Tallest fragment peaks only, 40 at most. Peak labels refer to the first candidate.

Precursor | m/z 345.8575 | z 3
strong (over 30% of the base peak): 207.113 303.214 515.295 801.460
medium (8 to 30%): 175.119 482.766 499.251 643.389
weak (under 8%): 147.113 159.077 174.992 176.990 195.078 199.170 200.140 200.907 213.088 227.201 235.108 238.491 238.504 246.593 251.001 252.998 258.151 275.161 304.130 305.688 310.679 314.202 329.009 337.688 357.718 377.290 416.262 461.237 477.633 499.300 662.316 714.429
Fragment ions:
  175.12 y1
  303.21 y2
  515.30 y4
  258.15 y4^2+
  643.39 y5
  714.43 y6
  357.72 y6^2+
  801.46 y7
  482.77 y8^2+
  235.11 b2
  304.13 b3-18
  207.11 a2
  159.08 int. SA
  200.14 int. AK
  213.09 int. PD
Possible identities:
- AYSAKPDKR	99%
Mods: none
Mass error: -0.2 ppm
Explained intensity: 84%
Backbone bonds with an ion: 7 of 8
Precursor neutral mass: 1034.551 Da

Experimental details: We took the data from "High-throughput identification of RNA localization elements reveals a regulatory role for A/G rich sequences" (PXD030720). Sample organism: Mus musculus. The proteins had been digested by trypsin. The experiment used Q Exactive HF as its mass spectrometer. These are deconvoluted peaks, so an ion of higher charge, the precursor included, can appear at its 1+ m/z.